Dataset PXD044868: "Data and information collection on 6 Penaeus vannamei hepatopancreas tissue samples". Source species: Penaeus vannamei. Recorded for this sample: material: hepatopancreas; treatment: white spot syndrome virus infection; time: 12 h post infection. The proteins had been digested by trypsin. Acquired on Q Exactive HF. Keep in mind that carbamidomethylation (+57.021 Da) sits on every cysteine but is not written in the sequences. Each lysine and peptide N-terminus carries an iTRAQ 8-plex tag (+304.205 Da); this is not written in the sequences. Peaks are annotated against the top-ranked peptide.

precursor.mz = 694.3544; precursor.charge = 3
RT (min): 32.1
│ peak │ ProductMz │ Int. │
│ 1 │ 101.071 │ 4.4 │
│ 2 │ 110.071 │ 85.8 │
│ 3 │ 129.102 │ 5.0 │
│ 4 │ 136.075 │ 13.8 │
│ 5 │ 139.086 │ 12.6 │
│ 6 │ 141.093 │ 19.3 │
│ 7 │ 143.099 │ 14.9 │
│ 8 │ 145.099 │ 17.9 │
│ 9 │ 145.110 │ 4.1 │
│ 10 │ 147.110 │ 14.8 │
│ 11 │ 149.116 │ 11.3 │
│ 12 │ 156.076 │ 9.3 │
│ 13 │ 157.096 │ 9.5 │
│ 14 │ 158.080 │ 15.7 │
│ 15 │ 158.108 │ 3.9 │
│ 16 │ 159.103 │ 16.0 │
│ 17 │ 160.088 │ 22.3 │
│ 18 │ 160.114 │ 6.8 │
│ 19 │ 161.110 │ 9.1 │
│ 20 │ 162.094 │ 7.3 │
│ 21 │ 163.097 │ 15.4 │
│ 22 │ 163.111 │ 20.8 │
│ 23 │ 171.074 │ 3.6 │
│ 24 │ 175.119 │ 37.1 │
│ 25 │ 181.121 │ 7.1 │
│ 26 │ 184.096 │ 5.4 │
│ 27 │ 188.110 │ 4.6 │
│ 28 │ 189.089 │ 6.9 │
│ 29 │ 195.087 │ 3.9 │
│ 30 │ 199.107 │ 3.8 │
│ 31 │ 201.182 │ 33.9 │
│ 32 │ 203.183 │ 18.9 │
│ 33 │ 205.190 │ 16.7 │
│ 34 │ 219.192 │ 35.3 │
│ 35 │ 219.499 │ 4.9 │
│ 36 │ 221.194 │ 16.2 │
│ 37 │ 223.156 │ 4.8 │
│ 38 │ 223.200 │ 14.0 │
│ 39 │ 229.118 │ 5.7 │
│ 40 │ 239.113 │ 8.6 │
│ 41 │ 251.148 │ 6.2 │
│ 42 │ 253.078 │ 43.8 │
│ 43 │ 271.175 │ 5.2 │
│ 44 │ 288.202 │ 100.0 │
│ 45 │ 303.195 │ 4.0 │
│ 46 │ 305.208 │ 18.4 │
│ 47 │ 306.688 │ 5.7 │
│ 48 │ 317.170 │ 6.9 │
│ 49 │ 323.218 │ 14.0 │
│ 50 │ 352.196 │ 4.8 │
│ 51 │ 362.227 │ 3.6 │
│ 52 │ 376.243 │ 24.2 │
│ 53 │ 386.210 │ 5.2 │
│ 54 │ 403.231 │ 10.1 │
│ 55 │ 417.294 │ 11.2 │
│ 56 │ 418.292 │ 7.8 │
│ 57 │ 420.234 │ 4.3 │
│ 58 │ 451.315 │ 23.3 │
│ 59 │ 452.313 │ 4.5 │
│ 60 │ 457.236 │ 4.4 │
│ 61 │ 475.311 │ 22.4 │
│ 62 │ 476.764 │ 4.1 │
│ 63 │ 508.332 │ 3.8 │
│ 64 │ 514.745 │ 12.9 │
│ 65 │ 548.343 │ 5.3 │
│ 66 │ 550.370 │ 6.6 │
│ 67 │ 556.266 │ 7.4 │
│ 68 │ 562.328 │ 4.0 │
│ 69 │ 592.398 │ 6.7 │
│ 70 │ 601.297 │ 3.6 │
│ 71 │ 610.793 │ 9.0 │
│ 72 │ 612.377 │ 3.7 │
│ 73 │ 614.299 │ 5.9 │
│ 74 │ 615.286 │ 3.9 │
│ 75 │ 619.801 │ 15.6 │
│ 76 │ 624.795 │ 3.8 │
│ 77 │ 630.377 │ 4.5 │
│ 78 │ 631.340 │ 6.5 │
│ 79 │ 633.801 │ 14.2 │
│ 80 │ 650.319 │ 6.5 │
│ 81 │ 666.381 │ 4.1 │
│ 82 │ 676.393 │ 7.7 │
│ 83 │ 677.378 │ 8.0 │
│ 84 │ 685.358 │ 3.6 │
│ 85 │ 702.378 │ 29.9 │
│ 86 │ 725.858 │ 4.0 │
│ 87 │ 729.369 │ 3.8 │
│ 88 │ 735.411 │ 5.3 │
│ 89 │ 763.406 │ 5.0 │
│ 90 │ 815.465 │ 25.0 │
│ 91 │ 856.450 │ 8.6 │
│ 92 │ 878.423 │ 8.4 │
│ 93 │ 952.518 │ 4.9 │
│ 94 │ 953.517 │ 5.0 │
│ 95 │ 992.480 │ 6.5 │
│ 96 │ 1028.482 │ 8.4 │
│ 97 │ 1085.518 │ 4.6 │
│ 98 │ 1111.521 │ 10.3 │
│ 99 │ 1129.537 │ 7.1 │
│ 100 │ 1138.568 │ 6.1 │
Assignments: imm H at 110.07, y(1) at 175.12, y(2)-NH3 at 271.18, y(2) at 288.20, b(3)++ at 306.69, internal THI at 352.20, b(1) at 376.24, y(3)-NH3 at 386.21, y(3) at 403.23, b(6)++ at 457.24, b(2) at 475.31, y(8)++ at 476.76, b(7)++ at 514.75, b(8)-H2O++ at 556.27, b(3) at 612.38, b(9)-H2O++ at 624.80, y(5) at 631.34, b(9)++ at 633.80, y(6)-NH3 at 685.36, y(6) at 702.38, b(11)++ at 725.86, y(7) at 815.47, b(5) at 856.45, y(8) at 952.52, y(8) 13C at 953.52, b(7) at 1028.48, b(8)-H2O at 1111.52, b(8) at 1129.54
Top candidate: AVHEDGDTHIALDDIR (confident, 99%)
Monoisotopic mass: 2080.0492 Da | Precursor mass error: -3.8 ppm | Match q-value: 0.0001 | Organism: Penaeus vannamei | Observed mass: 2080.041 Da | Cleavage: one end was not made by the enzyme | Residues the ladder does not order: E4-D5, L12-D13